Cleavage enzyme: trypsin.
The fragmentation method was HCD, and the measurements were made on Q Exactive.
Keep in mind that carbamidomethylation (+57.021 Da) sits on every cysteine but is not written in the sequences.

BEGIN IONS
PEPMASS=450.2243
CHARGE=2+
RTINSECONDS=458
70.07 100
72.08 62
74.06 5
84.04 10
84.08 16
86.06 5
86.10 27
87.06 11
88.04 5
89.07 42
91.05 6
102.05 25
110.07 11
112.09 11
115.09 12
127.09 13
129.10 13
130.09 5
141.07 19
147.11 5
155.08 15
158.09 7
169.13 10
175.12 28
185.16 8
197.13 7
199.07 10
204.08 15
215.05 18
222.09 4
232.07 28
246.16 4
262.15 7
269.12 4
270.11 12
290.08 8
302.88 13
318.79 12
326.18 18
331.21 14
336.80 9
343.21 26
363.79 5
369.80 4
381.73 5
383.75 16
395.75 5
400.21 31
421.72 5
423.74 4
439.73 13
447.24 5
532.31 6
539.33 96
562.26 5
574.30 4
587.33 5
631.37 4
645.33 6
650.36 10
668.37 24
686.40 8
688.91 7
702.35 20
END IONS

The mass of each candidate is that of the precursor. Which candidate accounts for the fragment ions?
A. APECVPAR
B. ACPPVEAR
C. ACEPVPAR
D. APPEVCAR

It's C: ACEPVPAR.

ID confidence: confident
Peak assignments:
* 70.07 = immonium P
* 72.08 = immonium V
* 84.04 = immonium E-H2O
* 102.05 = immonium E
* 112.09 = immonium R-NH3
* 158.09 = y1-NH3
* 169.13 = int(PV-CO)
* 175.12 = y1
* 197.13 = int(PV)
* 204.08 = a2
* 232.07 = b2
* 246.16 = y2
* 290.08 = int(CE)
* 326.18 = y3-NH3
* 343.21 = y3
* 539.33 = y5
* 650.36 = y6-H2O
* 668.37 = y6